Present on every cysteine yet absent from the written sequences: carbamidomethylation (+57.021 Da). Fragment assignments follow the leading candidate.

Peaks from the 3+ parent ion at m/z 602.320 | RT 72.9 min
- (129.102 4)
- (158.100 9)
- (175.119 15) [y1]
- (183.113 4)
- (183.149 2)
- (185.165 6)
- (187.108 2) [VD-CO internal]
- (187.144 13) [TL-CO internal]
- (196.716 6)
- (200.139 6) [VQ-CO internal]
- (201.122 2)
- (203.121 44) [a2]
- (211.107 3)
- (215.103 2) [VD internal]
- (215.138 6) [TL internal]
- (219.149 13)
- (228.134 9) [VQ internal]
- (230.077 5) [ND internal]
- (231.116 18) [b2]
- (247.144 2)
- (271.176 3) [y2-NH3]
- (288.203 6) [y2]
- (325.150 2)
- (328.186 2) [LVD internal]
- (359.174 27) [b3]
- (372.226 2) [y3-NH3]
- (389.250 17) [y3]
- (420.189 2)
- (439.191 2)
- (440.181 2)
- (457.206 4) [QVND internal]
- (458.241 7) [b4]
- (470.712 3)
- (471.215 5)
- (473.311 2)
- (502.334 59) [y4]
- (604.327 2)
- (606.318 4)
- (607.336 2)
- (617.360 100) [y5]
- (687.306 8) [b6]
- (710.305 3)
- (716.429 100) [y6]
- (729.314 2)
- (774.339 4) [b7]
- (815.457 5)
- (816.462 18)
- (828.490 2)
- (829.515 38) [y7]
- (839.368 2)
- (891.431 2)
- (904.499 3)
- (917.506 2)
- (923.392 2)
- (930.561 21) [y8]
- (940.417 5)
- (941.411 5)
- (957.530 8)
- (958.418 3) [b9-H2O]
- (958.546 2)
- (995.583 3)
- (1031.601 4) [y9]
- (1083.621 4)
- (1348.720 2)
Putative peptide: MVQVNDSTTLVDLTLR
Estimated probability: 99%
Mods: none
Elemental formula: C76H133N21O27S
Cleavages seen: 13 of 15
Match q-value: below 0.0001
Order not fixed by the main ion series: M1-V2, N5-D6

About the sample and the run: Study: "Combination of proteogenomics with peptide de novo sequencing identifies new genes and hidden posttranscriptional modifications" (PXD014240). The sample analysed here came from Sordaria macrospora. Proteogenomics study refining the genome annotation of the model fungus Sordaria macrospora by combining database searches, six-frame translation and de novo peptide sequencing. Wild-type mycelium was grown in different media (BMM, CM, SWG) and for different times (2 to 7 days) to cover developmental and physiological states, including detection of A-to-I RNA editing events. The sample: strain: R19027 (wild type); genotype: wild type; genome: PRJNA391581; material: mycelium; time: 7 days; medium: BMM liquid medium; method: trypsin digestion, pH 8. Digestion enzyme: trypsin.